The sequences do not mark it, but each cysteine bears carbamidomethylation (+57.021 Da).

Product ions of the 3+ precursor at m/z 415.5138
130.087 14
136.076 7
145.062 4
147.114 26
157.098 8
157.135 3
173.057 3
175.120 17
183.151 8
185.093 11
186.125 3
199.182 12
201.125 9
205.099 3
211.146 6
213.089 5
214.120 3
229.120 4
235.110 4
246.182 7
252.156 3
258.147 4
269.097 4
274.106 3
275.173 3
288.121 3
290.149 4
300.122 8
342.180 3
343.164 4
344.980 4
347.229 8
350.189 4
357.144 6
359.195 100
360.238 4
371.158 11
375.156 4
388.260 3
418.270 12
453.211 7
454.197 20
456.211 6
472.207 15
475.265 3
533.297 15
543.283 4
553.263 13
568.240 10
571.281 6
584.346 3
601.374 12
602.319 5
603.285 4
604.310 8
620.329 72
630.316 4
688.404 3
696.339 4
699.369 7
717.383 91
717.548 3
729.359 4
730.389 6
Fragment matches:
136.08,immonium Y
145.06,a2
173.06,b2
175.12,y1
290.15,y2
453.21,y3
568.24,y4
696.34,y5
Candidates, best first:
- DGDFNKDYDR 90%
Mods: none
Chemical formula: C52H73N15O21
Theoretical neutral mass: 1243.5105 Da
Error: +7.2 ppm
Intensity explained: 8%
Bond coverage: 6 of 9
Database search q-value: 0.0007
Order not shown by the fragments: D1-G2, D3-N5

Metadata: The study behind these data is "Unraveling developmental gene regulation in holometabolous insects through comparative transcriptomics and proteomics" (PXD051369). The biological source of the sample is Bombyx mori. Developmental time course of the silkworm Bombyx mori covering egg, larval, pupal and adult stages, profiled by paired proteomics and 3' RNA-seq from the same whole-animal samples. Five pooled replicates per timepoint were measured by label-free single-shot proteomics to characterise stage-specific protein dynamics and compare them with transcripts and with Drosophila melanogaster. Recorded for this sample: material: whole animal; time: egg, freshly laid (white); stage: egg. Protease used: trypsin. How were the spectra acquired? On Orbitrap Exploris 480, using HCD.